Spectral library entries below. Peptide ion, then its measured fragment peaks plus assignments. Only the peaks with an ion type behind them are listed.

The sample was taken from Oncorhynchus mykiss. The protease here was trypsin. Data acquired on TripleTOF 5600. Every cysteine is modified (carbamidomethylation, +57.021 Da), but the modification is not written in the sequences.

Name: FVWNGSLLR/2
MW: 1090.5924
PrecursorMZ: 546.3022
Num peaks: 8
219.147 44 a2
247.150 8 b2
288.206 8 y2
433.226 6 b3
659.378 41 y6
828.423 8 y7-NH3
845.452 100 y7
944.544 6 y8
Match probability: 95%

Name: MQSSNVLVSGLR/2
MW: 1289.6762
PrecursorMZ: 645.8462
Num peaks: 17
202.083 3 internal SN
232.107 3 a2
243.080 7 b2-NH3
258.142 7 internal SGL
260.104 28 b2
345.224 9 y3
347.142 7 b3
417.168 5 internal QSSN
432.253 16 y4
531.318 19 y5
637.338 7 precursor-NH3^2
743.490 12 y7
857.515 14 y8
944.547 28 y9
1031.593 100 y10
1141.652 3 y11-H2O
1159.630 3 y11
Match probability: 99%

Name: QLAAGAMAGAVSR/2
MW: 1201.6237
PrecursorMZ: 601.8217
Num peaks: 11
214.153 25 a2
224.143 10 b2-H2O
295.171 10 b3-H2O
424.225 15 b5-NH3
489.279 35 y5
560.322 20 y6
592.804 60 precursor-H2O^2
691.357 55 y7
762.395 20 y8
819.412 100 y9
961.499 81 y11
Match probability: 99%

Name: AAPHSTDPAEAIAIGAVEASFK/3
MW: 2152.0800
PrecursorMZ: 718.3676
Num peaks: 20
228.135 35 internal GAV
229.117 43 internal VE
277.153 42 y2-NH3
298.136 40 internal PAE
381.216 42 y3
389.183 28 b8^2
452.247 28 y4
489.217 84 b10^2
524.736 49 b11^2
563.286 28 y5-H2O
581.279 28 b12^2
680.293 56 b7
680.350 35 y6
808.411 87 y8
848.396 44 b9
921.501 70 y9
992.539 100 y10
1048.475 99 b11
1105.611 21 y11
1176.680 14 y12
Match probability: 99%

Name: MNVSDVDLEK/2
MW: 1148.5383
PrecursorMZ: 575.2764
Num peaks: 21
201.125 5 internal DL-CO
214.118 4 internal NV
229.067 13 b2-NH3
229.116 2 internal DL
246.091 57 b2
258.148 7 y2-H2O
276.159 7 y2
302.133 4 internal VSD
330.130 7 internal DVD
345.159 11 b3
358.161 4 internal DLE
389.240 7 y3
417.162 13 internal SDVD
504.266 19 y4
566.761 4 precursor-NH3^2
603.336 17 y5
718.361 25 y6
787.387 6 y7-H2O
805.391 100 y7
904.460 71 y8
1018.510 35 y9
Match probability: 99%